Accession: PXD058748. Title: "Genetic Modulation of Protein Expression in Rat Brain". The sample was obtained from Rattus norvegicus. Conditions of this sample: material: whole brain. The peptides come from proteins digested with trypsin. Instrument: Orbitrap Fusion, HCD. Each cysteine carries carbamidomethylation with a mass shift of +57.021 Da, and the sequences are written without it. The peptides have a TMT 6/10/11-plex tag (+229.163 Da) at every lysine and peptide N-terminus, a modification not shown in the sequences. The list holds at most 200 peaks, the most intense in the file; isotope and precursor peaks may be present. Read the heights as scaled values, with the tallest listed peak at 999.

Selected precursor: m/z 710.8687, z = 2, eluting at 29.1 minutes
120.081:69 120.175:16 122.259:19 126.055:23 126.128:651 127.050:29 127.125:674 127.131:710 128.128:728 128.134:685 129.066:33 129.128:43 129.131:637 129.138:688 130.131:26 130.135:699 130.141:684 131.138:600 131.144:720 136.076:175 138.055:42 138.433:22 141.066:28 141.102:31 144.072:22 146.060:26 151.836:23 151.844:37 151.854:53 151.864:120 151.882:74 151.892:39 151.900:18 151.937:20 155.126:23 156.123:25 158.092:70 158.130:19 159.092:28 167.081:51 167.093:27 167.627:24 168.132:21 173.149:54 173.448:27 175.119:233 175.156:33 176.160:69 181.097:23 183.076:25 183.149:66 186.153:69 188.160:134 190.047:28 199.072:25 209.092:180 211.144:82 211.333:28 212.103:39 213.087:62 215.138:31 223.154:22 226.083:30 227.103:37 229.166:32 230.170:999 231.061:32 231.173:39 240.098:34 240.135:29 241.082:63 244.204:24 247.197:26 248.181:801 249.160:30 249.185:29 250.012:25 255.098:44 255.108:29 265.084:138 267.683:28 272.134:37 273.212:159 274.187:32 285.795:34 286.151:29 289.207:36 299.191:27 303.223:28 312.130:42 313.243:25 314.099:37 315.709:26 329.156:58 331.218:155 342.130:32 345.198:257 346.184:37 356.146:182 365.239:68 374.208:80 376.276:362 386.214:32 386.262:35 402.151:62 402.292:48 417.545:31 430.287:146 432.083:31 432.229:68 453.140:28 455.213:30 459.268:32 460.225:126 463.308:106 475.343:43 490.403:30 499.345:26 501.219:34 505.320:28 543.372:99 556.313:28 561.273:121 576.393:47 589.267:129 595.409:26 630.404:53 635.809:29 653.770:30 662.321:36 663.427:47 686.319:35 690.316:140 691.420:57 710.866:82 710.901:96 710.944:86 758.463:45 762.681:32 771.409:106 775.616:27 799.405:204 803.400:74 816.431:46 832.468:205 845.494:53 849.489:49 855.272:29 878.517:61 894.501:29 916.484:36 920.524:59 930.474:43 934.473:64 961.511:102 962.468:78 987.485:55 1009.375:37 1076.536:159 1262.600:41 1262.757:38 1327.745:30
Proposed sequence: DDEPLYIGNR (99%)
Mods: only the fixed ones
Formula: C59[13C]4H98N15[15N]O21
Monoisotopic mass: 1419.7197 Da
Precursor mass error: +2.2 ppm
Measured neutral mass: 1419.723 Da
Assigned peaks: tag ion 230.170, tag reporter 128.128, tag reporter 131.144, tag reporter 127.131, tag reporter 130.135, tag reporter 129.138, tag reporter 128.134, tag reporter 130.141, tag reporter 127.125, tag reporter 126.128, tag reporter 129.131, tag reporter 131.138, b1 345.198, y1 175.119, y7 832.468, b5 799.405, Y immonium 136.076, y9 1076.536, b3 589.267, b2 460.225, a3 561.273, a5 771.409, y8 961.511, parent²⁺ 710.866, int(PLY) 374.208, b6 962.468, y1-NH3 158.092, a2 432.229, a6 934.473, y3-NH3 329.156, tag reporter 129.128, tag ion isotope 231.173, y2-NH3 272.134, y3 346.184, b4 686.319, int(DEP) 342.130, y4 459.268, int(DEPL) 455.213, tag reporter 130.131